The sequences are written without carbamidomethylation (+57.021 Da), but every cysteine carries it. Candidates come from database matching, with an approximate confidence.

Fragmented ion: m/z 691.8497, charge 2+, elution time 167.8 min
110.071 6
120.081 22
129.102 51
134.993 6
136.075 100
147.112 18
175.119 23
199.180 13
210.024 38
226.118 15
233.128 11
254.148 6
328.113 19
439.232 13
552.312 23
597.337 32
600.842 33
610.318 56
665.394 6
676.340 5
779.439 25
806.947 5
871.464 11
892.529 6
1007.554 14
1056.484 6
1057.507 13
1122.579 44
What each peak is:
175.119 → y1
439.232 → y3
552.312 → y4
665.394 → y5
779.439 → y6
892.529 → y7
1007.554 → y8
1122.579 → y9
610.318 → y10(2+)
233.128 → a2
328.113 → internal PDD
136.075 → Y immonium
Peptide: YPDDLNLLYTR (0.85) or YPDDINLLYTR (0.10)
Leucine and isoleucine cannot be told apart here.
Precursor error: -2.1 ppm
Explained intensity: 55%
Bonds covered: 9 of 10
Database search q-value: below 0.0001
Observed mass: 1381.685 Da

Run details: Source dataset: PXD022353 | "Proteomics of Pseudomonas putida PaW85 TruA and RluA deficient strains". The sample was taken from Pseudomonas putida KT2440. Experimental condition: strain: PaW85 (KT2440 isogenic); material: whole cells; genotype: rluA deletion; medium: M9 glucose + casamino acids; time: mid-log phase. The proteins were cleaved with trypsin. Acquisition was done on LTQ Orbitrap XL.